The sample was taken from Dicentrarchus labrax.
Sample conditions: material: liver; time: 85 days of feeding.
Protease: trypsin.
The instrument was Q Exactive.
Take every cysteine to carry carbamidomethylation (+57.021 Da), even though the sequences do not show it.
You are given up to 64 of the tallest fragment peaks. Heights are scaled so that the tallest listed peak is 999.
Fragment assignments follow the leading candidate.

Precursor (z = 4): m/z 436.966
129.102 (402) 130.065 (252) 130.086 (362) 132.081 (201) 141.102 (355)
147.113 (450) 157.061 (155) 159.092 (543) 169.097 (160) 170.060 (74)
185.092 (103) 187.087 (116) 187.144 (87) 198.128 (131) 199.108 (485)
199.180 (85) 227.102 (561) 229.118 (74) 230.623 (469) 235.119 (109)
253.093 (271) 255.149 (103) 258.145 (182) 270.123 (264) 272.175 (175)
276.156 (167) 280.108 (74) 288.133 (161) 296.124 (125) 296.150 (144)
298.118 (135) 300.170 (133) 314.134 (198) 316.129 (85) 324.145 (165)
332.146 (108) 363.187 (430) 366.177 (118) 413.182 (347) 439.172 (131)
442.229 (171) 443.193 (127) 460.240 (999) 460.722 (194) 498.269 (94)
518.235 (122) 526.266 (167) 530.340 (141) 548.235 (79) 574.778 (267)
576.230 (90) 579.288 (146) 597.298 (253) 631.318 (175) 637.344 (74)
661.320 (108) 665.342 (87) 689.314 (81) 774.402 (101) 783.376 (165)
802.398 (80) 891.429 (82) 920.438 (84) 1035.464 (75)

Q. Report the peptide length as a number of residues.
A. It contains 14 residues.

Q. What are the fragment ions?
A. 147.113 -> y1, 276.156 -> y2, 363.187 -> y3, 460.240 -> y4, 230.623 -> y4^2, 783.376 -> y6, 920.438 -> y7, 460.722 -> y7^2, 1035.464 -> y8, 518.235 -> y8^2, 631.318 -> y10^2, 169.097 -> b2, 597.298 -> b5, 574.778 -> b9^2, 129.102 -> y1-H2O, 130.086 -> y1-NH3, 258.145 -> y2-H2O, 442.229 -> y4-H2O, 579.288 -> b5-H2O, 141.102 -> a2, 185.092 -> internal PS, 199.108 -> internal PE-CO, 227.102 -> internal PE, 229.118 -> internal LD, 235.119 -> internal HP, 253.093 -> internal DH, 272.175 -> internal WL-CO, 288.133 -> internal EW-CO, 296.124 -> internal PSE-H2O, 296.150 -> internal HW-CO, 298.118 -> internal EW-H2O, 300.170 -> internal WL, 314.134 -> internal PSE, 316.129 -> internal EW, 324.145 -> internal HW, 366.177 -> internal LDH, 413.182 -> internal PEW, 439.172 -> internal DHW, 526.266 -> internal PEWL, 576.230 -> internal DHWH, 159.092 -> W immonium

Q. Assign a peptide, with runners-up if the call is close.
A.
* APEWLLDHWHPSEK | confident, 99%

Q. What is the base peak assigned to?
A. For m/z 460.240, the assignment is y4: the last 4 residues (PSEK), charge 1+.